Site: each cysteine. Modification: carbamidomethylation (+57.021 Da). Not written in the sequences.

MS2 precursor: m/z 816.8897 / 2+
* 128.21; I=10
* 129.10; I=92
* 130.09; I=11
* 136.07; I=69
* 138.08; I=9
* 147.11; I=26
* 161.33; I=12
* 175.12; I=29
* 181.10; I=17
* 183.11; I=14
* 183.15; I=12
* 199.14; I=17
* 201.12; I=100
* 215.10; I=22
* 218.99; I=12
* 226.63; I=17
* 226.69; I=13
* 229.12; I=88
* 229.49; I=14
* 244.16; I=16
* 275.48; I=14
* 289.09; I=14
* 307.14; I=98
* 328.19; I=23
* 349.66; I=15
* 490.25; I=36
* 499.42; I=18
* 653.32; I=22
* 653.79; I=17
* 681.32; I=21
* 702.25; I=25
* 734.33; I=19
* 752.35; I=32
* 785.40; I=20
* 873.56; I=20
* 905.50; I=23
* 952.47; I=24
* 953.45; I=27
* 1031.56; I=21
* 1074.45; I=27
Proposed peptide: EVVTDHALSM(ox)VQCK, secure
Modified residues: oxidation on M10
Formula: C67H113N19O24S2
Precursor error: +0.1 ppm
Cleavages seen: 7 of 13
Protein's organism: Mytilus edulis
Labelled peaks: y1-H2O 129.10, y1-NH3 130.09, y1 147.11, a2 201.12, b2 229.12, y2 307.14, b3 328.19, b6 681.32, b7 752.35, b9 952.47

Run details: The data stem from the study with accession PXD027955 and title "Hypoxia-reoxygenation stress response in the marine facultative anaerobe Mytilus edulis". organism=Mytilus edulis. Experimental condition: material: digestive gland mitochondria; extract: phosphoprotein enrichment; treatment: hypoxia-reoxygenation (10 min anoxia, 15 min reoxygenation). Peptides were generated by digestion with trypsin. The instrument used was Q Exactive.